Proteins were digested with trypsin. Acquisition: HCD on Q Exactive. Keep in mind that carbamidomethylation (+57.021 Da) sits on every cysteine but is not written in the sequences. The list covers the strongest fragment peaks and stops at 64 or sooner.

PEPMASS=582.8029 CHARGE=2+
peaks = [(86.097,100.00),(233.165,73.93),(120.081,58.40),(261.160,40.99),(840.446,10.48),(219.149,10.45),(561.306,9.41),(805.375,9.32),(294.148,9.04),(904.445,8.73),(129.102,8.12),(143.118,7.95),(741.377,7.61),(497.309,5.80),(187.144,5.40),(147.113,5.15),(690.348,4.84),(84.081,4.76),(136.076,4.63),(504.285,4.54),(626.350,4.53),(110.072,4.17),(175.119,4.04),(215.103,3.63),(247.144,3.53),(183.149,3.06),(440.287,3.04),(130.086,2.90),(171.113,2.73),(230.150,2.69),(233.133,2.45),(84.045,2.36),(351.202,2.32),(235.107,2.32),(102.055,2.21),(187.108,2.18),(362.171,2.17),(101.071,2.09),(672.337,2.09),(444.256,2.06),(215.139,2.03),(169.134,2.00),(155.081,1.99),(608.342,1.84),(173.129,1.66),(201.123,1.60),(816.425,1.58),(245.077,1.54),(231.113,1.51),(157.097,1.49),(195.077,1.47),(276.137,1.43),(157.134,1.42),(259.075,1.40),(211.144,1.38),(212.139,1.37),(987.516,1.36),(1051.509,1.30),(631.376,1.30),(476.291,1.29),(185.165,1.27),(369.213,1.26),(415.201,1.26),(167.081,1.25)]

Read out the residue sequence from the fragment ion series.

Converting the precursor at m/z 582.8029 (2+) to neutral mass gives 1163.591 Da.

The y series is read from the C-terminus and starts from water plus a proton (19.018):
y1 147.113: +128.095 = K
y2 294.148: +147.035 = M(+15.99)
y4 504.285: +210.137 = perhaps L/I + P (order unknown)
y5 561.306: +57.021 = G
y6 690.348: +129.042 = E
y7 805.375: +115.027 = D
y8 904.445: +99.070 = V
y9 1051.509: +147.064 = F
From: last y ion; to: whole peptide (MH+); difference: 113.09 = L/I

So far the sequence reads LFVDEG[gap 210.137]M(ox)K, with masses in place of the unread parts. Any L could be I.

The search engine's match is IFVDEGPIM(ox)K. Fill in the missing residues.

210.137 Da is PI, whose residues add up to 210.137.
Its calculated mass is 1163.590 Da, and the precursor gives 1163.591.

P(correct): 99%
Assignments: 84.045 (imm E-H2O), 84.081 (imm K-NH3), 86.097 (imm L/I), 102.055 (imm E), 120.081 (imm F), 129.102 (y1-H2O+), 130.086 (y1-NH3+), 147.113 (y1+), 155.081 (GP internal), 183.149 (PI-CO internal), 187.108 (VD-CO internal), 211.144 (PI internal), 215.103 (VD internal), 219.149 (FV-CO internal), 230.150 (y2-CH4SO+), 233.165 (a2+), 245.077 (DE internal), 247.144 (FV internal), 261.160 (b2+), 276.137 (y2-H2O+), 294.148 (y2+), 362.171 (FVD internal), 415.201 (GPIM(ox) internal), 440.287 (y4-CH4SO+), 497.309 (y5-CH4SO+), 504.285 (y4+), 561.306 (y5+), 626.350 (y6-CH4SO+), 672.337 (y6-H2O+), 690.348 (y6+), 741.377 (y7-CH4SO+), 805.375 (y7+), 840.446 (y8-CH4SO+), 904.445 (y8+), 987.516 (y9-CH4SO+), 1051.509 (y9+)